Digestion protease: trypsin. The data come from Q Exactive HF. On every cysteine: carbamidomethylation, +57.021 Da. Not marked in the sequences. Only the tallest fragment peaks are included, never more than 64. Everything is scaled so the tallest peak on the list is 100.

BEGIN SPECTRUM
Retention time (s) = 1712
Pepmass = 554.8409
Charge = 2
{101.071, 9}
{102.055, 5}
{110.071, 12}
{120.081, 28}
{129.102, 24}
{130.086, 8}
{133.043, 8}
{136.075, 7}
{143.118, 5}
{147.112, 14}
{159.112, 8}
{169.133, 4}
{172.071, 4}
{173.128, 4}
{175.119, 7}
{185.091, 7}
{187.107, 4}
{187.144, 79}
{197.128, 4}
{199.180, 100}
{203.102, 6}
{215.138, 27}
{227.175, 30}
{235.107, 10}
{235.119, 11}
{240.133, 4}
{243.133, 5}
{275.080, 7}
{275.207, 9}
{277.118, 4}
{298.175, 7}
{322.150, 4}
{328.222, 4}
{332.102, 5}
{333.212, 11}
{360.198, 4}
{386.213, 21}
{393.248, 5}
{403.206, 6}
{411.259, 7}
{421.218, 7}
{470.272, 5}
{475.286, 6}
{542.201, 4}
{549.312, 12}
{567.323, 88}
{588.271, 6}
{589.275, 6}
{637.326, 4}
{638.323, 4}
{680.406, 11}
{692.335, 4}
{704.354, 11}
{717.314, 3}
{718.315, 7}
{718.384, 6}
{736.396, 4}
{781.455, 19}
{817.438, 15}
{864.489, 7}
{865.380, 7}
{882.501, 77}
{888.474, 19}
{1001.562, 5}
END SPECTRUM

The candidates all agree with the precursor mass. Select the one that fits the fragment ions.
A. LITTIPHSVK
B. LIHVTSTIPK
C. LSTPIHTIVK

Option: A; peptide: LITTIPHSVK. For the b and y ions, the match counts are 9 for A, 3 for B and 1 for C.

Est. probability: 99%
Peak assignments:
ion	m/z
imm(H)	110.071
y1-H2O	129.102
y1-NH3	130.086
y1	147.112
internal SV-CO	159.112
internal TT-H2O	185.091
internal SV	187.107
internal IT-CO	187.144
internal IT-H2O	197.128
a2	199.180
internal TT	203.102
internal IT	215.138
b2	227.175
internal PH	235.119
internal PHS	322.150
b3	328.222
y3	333.212
b4-H2O	411.259
internal PHSV	421.218
y4	470.272
y5-H2O	549.312
y5	567.323
y6	680.406
y7	781.455
y8-H2O	864.489
y8	882.501